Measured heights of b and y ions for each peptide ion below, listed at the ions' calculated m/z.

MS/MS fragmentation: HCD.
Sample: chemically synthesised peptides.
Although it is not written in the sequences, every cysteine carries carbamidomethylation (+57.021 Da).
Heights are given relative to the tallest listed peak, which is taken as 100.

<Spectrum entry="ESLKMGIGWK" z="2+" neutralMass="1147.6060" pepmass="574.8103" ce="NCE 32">
<msms>
<ion mz="147.1128" intensity="69" ann="y1"/>
<ion mz="217.0819" intensity="23" ann="b2"/>
<ion mz="330.1660" intensity="5" ann="b3"/>
<ion mz="333.1921" intensity="21" ann="y2"/>
<ion mz="390.2136" intensity="39" ann="y3"/>
<ion mz="410.2309" intensity="23" ann="y7²⁺"/>
<ion mz="458.2609" intensity="4" ann="b4"/>
<ion mz="466.7729" intensity="22" ann="y8²⁺"/>
<ion mz="503.2976" intensity="7" ann="y4"/>
<ion mz="510.2890" intensity="35" ann="y9²⁺"/>
<ion mz="560.3191" intensity="60" ann="y5"/>
<ion mz="589.3014" intensity="6" ann="b5"/>
<ion mz="646.3229" intensity="5" ann="b6"/>
<ion mz="691.3596" intensity="100" ann="y6"/>
<ion mz="759.4069" intensity="6" ann="b7"/>
<ion mz="816.4284" intensity="10" ann="b8"/>
<ion mz="819.4545" intensity="59" ann="y7"/>
<ion mz="932.5386" intensity="19" ann="y8"/>
<ion mz="1002.5077" intensity="8" ann="b9"/>
<ion mz="1019.5707" intensity="5" ann="y9"/>
</msms>
</Spectrum>

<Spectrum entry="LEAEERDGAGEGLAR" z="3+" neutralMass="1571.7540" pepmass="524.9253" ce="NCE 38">
<msms>
<ion mz="175.1190" intensity="35" ann="y1"/>
<ion mz="243.1339" intensity="20" ann="b2"/>
<ion mz="416.2616" intensity="18" ann="y4"/>
<ion mz="501.2598" intensity="12" ann="y10²⁺"/>
<ion mz="565.7811" intensity="37" ann="y11²⁺"/>
<ion mz="602.3256" intensity="11" ann="y6"/>
<ion mz="630.3024" intensity="12" ann="y12²⁺"/>
<ion mz="665.8209" intensity="100" ann="y13²⁺"/>
<ion mz="673.3628" intensity="4" ann="y7"/>
<ion mz="730.3422" intensity="70" ann="y14²⁺"/>
<ion mz="845.4112" intensity="11" ann="y9"/>
</msms>
</Spectrum>

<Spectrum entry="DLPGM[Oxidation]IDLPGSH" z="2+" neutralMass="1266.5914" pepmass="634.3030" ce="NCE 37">
<msms>
<ion mz="156.0768" intensity="45" ann="y1"/>
<ion mz="229.1183" intensity="5" ann="b2"/>
<ion mz="243.1088" intensity="12" ann="y2"/>
<ion mz="300.1302" intensity="8" ann="y3"/>
<ion mz="313.1506" intensity="1" ann="y6²⁺"/>
<ion mz="326.1711" intensity="1" ann="b3"/>
<ion mz="383.1925" intensity="2" ann="b4"/>
<ion mz="397.1830" intensity="100" ann="y4"/>
<ion mz="443.2104" intensity="1" ann="y8²⁺"/>
<ion mz="510.2671" intensity="22" ann="y5"/>
<ion mz="520.2475" intensity="20" ann="y10²⁺"/>
<ion mz="530.2279" intensity="16" ann="b5"/>
<ion mz="625.2940" intensity="14" ann="y6"/>
<ion mz="643.3120" intensity="4" ann="b6"/>
<ion mz="738.3781" intensity="9" ann="y7"/>
<ion mz="758.3389" intensity="1" ann="b7"/>
<ion mz="885.4135" intensity="3" ann="y8"/>
<ion mz="942.4349" intensity="7" ann="y9"/>
<ion mz="1039.4877" intensity="2" ann="y10"/>
</msms>
</Spectrum>

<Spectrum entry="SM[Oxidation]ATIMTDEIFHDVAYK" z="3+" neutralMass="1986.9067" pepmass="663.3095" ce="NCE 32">
<msms>
<ion mz="147.1128" intensity="60" ann="y1"/>
<ion mz="235.0747" intensity="100" ann="b2"/>
<ion mz="306.1118" intensity="22" ann="b3"/>
<ion mz="310.1761" intensity="21" ann="y2"/>
<ion mz="366.6874" intensity="9" ann="y6²⁺"/>
<ion mz="381.2133" intensity="13" ann="y3"/>
<ion mz="407.1595" intensity="9" ann="b4"/>
<ion mz="440.2216" intensity="8" ann="y7²⁺"/>
<ion mz="480.2816" intensity="20" ann="y4"/>
<ion mz="520.2436" intensity="7" ann="b5"/>
<ion mz="561.2849" intensity="6" ann="y9²⁺"/>
<ion mz="595.3086" intensity="24" ann="y5"/>
<ion mz="669.3223" intensity="31" ann="y11²⁺"/>
<ion mz="732.3675" intensity="44" ann="y6"/>
<ion mz="734.8425" intensity="56" ann="y12²⁺"/>
<ion mz="791.3845" intensity="39" ann="y13²⁺"/>
<ion mz="841.9084" intensity="23" ann="y14²⁺"/>
<ion mz="877.4269" intensity="47" ann="y15²⁺"/>
<ion mz="879.4359" intensity="65" ann="y7"/>
<ion mz="992.5200" intensity="30" ann="y8"/>
<ion mz="1121.5626" intensity="10" ann="y9"/>
<ion mz="1236.5895" intensity="25" ann="y10"/>
<ion mz="1337.6372" intensity="42" ann="y11"/>
<ion mz="1468.6777" intensity="21" ann="y12"/>
</msms>
</Spectrum>